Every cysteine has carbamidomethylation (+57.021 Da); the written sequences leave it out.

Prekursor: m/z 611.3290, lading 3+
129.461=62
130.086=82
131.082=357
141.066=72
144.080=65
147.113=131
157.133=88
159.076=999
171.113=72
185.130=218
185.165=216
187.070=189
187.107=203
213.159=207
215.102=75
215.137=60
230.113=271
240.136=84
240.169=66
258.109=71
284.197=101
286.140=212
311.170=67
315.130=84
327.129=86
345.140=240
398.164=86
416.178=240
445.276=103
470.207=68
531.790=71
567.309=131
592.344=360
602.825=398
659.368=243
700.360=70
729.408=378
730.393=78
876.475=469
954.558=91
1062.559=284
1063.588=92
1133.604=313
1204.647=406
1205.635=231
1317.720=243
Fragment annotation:
| m/z | ion |
|---|---|
| 130.09 | y1-NH3 |
| 131.08 | a2 |
| 141.07 | b2-H2O |
| 147.11 | y1 |
| 157.13 | internal LA-CO |
| 159.08 | b2 |
| 171.11 | internal AV |
| 185.13 | internal LA |
| 185.17 | internal VL-CO |
| 187.07 | internal AD |
| 187.11 | internal SV |
| 213.16 | internal VL |
| 230.11 | b3 |
| 258.11 | internal ADA |
| 284.20 | internal AVL |
| 286.14 | internal DAV |
| 315.13 | internal GADA |
| 327.13 | b4-H2O |
| 345.14 | b4 |
| 398.16 | b5-H2O |
| 416.18 | b5 |
| 445.28 | y4 |
| 531.79 | y9^2+ |
| 567.31 | y10^2+ |
| 592.34 | y5 |
| 602.83 | y11^2+ |
| 659.37 | y12^2+ |
| 729.41 | y6 |
| 876.48 | y7 |
| 1133.60 | y10 |
| 1204.65 | y11 |
| 1317.72 | y12 |
Candidate sequences:
1. TGADAVLAASVFHFGQLK - 0.99
Modifications: none; Chemical formula: C84H130N22O24; Error: +1.3 ppm; Share of listed intensity explained: 84%; Cleavages seen: 13 of 17; Organism: Amycolatopsis mediterranei; Observed mass: 1830.965 Da

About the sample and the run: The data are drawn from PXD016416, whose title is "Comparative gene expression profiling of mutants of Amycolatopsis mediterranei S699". The sample was sourced from Amycolatopsis mediterranei S699. Cells lysed in SDS/DTT buffer with heat-freeze cycles and bead beating, acetone/TCA precipitation, trypsin digestion (in-solution or in-gel), nanoLC C18 reversed-phase with data-dependent MS/MS on an Orbitrap. For digestion, trypsin was used. For these measurements the instrument was Q Exactive.